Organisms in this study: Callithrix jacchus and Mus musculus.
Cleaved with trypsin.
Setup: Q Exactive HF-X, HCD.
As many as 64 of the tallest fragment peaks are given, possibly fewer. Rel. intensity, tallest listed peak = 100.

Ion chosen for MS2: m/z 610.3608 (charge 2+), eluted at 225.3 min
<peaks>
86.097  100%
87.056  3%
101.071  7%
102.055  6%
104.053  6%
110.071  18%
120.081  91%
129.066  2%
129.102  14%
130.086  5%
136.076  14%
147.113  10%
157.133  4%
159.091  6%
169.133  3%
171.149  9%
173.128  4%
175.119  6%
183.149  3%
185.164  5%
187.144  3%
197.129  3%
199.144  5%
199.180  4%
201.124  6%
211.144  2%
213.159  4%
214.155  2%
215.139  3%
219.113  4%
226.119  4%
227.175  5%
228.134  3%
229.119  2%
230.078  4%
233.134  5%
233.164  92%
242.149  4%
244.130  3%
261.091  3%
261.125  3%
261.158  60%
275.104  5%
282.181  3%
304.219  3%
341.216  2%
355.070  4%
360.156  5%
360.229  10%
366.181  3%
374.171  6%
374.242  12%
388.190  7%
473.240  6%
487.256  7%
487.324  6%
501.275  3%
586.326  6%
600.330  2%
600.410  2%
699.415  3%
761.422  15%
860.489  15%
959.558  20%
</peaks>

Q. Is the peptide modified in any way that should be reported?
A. Affirmative: carboxymethylation on C5.

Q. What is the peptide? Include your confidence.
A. FIVVC[Carboxymethyl]LLLNK
Est. probability: 99%

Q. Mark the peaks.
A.
147.113: y1+
374.242: y3+
487.324: y4+
600.410: y5+
761.422: y6+
860.489: y7+
261.158: b2+
360.229: b3+
959.558: b8+
129.102: y1-H2O+
130.086: y1-NH3+
244.130: y2-NH3+
233.164: a2+
171.149: VV-CO internal
185.164: IV-CO internal
199.144: VV internal
199.180: LL-CO internal
213.159: IV internal
227.175: LL internal
228.134: LN internal
261.091: VC[Carboxymethyl] internal
275.104: C[Carboxymethyl]L internal
341.216: LLN internal
360.156: VVC[Carboxymethyl] internal
374.171: VC[Carboxymethyl]L internal
388.190: C[Carboxymethyl]LL internal
473.240: IVVC[Carboxymethyl] internal
487.256: VC[Carboxymethyl]LL internal
501.275: C[Carboxymethyl]LLL internal
86.097: Imm-L/I
87.056: Imm-N
120.081: Imm-F

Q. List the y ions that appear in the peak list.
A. y1, y3, y4, y5, y6 and y7.

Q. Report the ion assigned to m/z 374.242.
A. m/z 374.242 is identified as y3+, representing the last 3 residues (LNK), charge 1+.

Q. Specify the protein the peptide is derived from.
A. Protein SCAI (Scai, Q8C8N2, Mus musculus), residues 185 to 194; number of other genes with the same peptide: 1.

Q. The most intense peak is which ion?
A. The peak at m/z 86.097 is assigned to Imm-L/I, which represents the immonium ion of leucine or isoleucine.